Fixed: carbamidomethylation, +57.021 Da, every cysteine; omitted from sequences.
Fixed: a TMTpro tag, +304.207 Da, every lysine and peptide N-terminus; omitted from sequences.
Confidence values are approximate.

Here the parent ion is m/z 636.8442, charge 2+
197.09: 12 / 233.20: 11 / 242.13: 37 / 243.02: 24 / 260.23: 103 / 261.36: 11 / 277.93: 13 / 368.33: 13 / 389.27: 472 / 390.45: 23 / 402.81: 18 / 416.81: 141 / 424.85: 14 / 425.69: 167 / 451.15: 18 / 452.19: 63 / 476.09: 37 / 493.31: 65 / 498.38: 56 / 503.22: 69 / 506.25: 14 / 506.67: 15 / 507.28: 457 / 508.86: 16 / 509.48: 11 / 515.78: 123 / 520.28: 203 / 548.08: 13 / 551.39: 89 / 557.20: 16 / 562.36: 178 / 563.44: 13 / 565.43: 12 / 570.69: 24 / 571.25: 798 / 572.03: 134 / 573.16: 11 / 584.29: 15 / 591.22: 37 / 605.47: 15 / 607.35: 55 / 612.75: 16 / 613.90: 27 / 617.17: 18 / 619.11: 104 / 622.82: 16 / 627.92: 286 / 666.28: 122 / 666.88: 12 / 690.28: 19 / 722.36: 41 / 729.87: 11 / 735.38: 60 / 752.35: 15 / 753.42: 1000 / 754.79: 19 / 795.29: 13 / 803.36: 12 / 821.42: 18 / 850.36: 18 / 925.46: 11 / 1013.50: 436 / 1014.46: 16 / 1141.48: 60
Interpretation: FVDSPYQI (confident, 99%)
Mods: only the fixed ones | Chemical formula: C54[13C]7H90N10[15N]2O17 | Intensity explained: 44% | Backbone bonds with an ion: 6 of 7 | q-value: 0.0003 | From protein: Protein FAM234B (Fam234b, Q8BYI8) | Species: Mus musculus | Observed mass: 1271.674 Da
Ion assignments:
| m/z | ion |
|---|---|
| 242.13 | y2-18 |
| 260.23 | y2 |
| 452.19 | b1 |
| 503.22 | y4-17 |
| 520.28 | y4 |
| 551.39 | b2 |
| 607.35 | y5 |
| 627.92 | parent-18^2 |
| 666.28 | b3 |
| 722.36 | y6 |
| 735.38 | b4-18 |
| 753.42 | b4 |
| 1013.50 | b6 |
| 1014.46 | b6+i |
| 1141.48 | b7 |

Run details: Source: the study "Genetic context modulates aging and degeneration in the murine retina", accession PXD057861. The sample is from Mus musculus. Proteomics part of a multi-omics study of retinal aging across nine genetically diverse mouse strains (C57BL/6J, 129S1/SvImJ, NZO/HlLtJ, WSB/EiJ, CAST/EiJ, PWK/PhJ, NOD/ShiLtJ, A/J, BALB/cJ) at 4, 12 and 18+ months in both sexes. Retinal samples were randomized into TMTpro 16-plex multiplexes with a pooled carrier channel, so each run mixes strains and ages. Experimental condition: material: retina; mixed conditions: nine mouse strains at 4, 12 and 18 months, both sexes, plus pooled carrier channel. Protein digestion was performed with trypsin. Tandem mass spectra were obtained on Orbitrap Eclipse by means of CID fragmentation. MS2 resolution: low (0.5 m/z tolerance).